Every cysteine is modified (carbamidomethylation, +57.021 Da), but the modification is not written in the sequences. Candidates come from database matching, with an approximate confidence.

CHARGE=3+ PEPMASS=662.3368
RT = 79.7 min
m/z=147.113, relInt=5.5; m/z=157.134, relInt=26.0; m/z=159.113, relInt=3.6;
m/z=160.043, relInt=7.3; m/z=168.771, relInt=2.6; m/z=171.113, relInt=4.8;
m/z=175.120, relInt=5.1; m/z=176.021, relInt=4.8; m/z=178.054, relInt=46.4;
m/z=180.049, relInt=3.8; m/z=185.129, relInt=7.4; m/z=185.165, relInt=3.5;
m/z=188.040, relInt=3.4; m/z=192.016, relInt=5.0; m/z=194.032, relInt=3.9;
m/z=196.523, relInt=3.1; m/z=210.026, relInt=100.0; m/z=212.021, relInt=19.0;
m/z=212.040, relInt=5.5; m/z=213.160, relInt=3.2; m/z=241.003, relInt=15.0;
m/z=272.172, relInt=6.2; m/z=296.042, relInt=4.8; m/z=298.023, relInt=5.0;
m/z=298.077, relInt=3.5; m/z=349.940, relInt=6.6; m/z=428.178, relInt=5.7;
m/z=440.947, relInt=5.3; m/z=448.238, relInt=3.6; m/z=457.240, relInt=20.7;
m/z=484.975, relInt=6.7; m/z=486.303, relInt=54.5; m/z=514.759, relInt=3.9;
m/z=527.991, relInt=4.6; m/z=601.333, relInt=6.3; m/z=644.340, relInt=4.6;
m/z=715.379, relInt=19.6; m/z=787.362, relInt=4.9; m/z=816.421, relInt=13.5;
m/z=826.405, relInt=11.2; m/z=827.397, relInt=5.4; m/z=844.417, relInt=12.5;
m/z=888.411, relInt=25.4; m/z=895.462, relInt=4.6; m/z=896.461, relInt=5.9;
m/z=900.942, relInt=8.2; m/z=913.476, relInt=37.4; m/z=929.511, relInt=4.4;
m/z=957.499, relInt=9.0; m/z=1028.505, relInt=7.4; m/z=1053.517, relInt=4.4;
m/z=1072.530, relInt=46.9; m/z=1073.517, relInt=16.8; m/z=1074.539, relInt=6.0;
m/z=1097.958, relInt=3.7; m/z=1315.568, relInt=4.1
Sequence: AITGRDETLDPTNDPITR
Confidence: 0.99
Chemical formula: C82H137N25O32
Monoisotopic mass: 1983.9861 Da
Bonds covered: 9 of 17
Order taken from the database: A1-I2, T3-T8, P15-T17
Peak assignments: a2+ 157.134, y1+ 175.120, b2+ 185.129, int(DPTN) 428.178, y8-H2O++ 448.238, y8++ 457.240, y4+ 486.303, y9++ 514.759, y5+ 601.333, y6+ 715.379, y7+ 816.421, b8-H2O+ 826.405, b8-NH3+ 827.397, b8+ 844.417, y8-H2O+ 895.462, y8-NH3+ 896.461, y16++ 900.942, y8+ 913.476, a9+ 929.511, b9+ 957.499, y9+ 1028.505, b10+ 1072.530

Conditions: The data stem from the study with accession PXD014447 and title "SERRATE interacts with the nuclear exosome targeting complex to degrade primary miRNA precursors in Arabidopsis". Sample origin: Arabidopsis thaliana. Enzyme: trypsin. Acquisition was done on Q Exactive.